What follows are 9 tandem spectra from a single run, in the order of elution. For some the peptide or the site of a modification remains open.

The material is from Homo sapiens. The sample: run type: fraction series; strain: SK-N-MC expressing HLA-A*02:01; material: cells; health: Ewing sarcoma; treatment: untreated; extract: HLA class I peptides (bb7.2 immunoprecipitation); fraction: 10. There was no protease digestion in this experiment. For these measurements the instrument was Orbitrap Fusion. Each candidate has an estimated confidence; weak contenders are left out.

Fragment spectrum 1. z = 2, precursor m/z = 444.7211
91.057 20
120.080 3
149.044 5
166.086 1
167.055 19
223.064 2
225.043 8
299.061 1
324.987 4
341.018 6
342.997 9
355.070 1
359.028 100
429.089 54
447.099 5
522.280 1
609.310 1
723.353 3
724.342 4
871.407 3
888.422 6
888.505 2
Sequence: RPPGGGSNF
Certainty: good, 85%
Close rivals: another sequence or form [speculative, 15%]
Fragment ions: 166.086 y1; 522.280 b6; 609.310 b7; 723.353 b8; 120.080 F immonium

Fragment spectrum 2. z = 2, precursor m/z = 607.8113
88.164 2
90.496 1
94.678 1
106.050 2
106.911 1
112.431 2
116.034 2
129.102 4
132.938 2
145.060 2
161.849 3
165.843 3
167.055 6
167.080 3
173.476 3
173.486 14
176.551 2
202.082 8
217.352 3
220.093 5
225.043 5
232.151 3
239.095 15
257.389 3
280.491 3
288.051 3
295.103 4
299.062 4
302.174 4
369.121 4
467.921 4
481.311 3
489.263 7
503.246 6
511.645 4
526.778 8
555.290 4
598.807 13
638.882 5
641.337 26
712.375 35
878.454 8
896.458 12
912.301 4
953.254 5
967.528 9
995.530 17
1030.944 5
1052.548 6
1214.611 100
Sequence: unknown

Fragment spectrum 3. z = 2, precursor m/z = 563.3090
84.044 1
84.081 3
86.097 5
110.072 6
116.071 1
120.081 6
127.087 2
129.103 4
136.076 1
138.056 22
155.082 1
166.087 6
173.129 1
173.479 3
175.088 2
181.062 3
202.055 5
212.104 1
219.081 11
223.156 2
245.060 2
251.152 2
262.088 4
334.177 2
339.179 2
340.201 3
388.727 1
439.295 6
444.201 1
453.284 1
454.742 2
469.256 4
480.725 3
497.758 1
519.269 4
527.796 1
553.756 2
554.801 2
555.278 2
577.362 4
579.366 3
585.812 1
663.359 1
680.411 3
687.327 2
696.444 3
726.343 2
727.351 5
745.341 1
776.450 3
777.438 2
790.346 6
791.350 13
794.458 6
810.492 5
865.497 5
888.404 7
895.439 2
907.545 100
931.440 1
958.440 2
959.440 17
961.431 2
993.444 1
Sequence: AM[Oxidation]PNTRPPII
Certainty: good, 95%
Fragment ions: 439.295 y4; 696.444 y6; 810.492 y7; 907.545 y8; 527.796 y9++; 219.081 b2; 687.327 b6; 497.758 b9++; 155.082 b2-CH4SO; 554.801 prec-NH3++; 212.104 int(PN); 469.256 int(PNTR); 663.359 int(PNTRPP); 86.097 L/I immonium
Looks chimeric with: NM[Oxidation]ANGAVIHLA, 2+, precursor 563.79. Ions: 262.088 b2; 340.201 y3; 453.284 y4; 680.411 y7; 794.458 y8; 865.497 y9

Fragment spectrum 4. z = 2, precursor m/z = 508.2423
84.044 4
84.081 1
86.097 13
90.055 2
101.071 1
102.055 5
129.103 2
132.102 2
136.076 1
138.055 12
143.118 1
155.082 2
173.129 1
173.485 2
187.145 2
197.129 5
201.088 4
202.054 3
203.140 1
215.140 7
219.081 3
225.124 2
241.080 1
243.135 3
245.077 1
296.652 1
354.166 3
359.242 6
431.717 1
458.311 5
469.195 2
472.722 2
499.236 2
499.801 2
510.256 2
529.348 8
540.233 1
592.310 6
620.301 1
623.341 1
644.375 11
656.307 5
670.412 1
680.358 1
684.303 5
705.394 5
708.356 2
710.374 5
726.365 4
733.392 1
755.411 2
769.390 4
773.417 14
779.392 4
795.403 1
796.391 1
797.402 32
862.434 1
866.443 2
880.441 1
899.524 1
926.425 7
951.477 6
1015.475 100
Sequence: AM[Oxidation]SSLYGSLA
Certainty: good, 85%
Close rivals: another sequence or form [speculative, 15%]
Fragment ions: 90.055 y1; 203.140 y2; 510.256 y5; 623.341 y6; 710.374 y7; 797.402 y8; 219.081 b2; 926.425 b9; 779.392 y8-H2O; 880.441 y9-CH4SO; 155.082 b2-CH4SO; 862.434 b9-CH4SO; 499.236 prec-H2O++; 1015.475 prec; 86.097 L/I immonium; 136.076 Y immonium

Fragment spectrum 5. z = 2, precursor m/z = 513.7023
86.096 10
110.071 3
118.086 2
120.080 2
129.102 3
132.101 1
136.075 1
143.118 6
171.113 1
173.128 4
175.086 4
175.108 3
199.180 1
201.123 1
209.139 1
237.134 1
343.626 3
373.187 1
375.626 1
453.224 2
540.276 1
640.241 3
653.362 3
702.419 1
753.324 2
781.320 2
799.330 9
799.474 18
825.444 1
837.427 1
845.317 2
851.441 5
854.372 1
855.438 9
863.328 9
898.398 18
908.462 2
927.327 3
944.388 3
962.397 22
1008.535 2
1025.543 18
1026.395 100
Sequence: unassigned

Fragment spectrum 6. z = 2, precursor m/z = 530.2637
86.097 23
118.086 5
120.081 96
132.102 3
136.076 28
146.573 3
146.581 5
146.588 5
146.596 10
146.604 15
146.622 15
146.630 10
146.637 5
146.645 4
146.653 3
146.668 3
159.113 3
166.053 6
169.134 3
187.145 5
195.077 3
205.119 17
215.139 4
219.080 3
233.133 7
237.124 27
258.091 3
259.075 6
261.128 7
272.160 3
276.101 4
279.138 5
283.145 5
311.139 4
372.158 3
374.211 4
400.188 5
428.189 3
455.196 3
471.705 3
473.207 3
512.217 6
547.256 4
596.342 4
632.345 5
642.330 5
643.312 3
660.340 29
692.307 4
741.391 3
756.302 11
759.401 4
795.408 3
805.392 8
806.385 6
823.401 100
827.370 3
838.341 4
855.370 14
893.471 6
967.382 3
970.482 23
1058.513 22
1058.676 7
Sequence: QM[Oxidation]LTGIYFA
Certainty: good, 90%
Fragment ions: 237.124 y2; 400.188 y3; 276.101 b2; 547.256 b5; 660.340 b6; 823.401 b7; 970.482 b8; 258.091 b2-H2O; 259.075 b2-NH3; 372.158 b3-NH3; 473.207 b4-NH3; 596.342 b6-CH4SO; 642.330 b6-H2O; 643.312 b6-NH3; 759.401 b7-CH4SO; 805.392 b7-H2O; 806.385 b7-NH3; 632.345 a6; 795.408 a7; 187.145 int(LT-CO); 215.139 int(LT); 233.133 int(M[Oxidation]L-CO); 261.128 int(M[Oxidation]L); 272.160 int(LTG); 283.145 int(YF-CO); 311.139 int(YF); 86.097 L/I immonium; 120.081 F immonium; 136.076 Y immonium

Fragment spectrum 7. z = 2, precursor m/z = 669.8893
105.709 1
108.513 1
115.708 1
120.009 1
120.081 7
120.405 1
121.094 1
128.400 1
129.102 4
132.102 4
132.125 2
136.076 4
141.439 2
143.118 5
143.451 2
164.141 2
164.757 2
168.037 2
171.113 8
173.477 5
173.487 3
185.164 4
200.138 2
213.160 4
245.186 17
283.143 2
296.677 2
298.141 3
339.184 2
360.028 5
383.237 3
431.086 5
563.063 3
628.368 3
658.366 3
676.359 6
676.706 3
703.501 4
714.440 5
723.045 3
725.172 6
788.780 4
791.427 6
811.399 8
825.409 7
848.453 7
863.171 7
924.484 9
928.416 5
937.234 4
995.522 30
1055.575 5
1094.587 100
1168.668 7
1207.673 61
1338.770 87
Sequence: AVLSKEYGFVLL
Certainty: firm, 98%
Fragment ions: 132.102 y1; 245.186 y2; 1055.575 y9; 1168.668 y10; 171.113 b2; 628.368 b6; 791.427 b7; 848.453 b8; 995.522 b9; 1094.587 b10; 1207.673 b11; 143.118 a2; 1338.770 prec; 185.164 int(VL-CO); 213.160 int(VL); 120.081 F immonium; 136.076 Y immonium

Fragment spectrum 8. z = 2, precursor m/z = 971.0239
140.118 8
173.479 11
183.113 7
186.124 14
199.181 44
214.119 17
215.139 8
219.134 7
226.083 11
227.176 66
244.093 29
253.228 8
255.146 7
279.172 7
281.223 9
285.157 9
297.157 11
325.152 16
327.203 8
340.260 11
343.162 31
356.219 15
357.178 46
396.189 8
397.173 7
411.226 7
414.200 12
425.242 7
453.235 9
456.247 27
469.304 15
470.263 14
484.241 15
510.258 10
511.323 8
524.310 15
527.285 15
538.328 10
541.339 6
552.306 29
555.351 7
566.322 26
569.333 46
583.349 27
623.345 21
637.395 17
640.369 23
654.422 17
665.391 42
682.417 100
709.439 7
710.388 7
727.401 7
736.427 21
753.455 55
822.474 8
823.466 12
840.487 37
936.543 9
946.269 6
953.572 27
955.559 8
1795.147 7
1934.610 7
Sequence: none found

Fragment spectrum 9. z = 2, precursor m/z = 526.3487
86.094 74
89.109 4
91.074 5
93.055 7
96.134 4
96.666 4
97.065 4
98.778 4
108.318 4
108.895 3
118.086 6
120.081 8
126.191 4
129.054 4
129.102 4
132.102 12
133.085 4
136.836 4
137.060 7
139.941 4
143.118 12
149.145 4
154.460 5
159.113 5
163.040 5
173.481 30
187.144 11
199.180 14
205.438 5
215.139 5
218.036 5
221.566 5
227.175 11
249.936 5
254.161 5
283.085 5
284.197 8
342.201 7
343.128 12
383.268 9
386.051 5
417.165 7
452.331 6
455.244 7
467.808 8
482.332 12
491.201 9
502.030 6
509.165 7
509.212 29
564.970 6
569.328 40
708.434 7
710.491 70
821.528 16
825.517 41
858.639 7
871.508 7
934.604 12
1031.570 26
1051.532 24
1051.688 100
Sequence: LLDPLLRIV
Certainty: fair, 65%
Close rivals: another sequence or form [speculative, 35%]
Fragment ions: 118.086 y1; 710.491 y6; 825.517 y7; 227.175 b2; 342.201 b3; 821.528 b7; 934.604 b8; 467.808 b8++; 199.180 a2; 1051.688 prec; 86.094 L/I immonium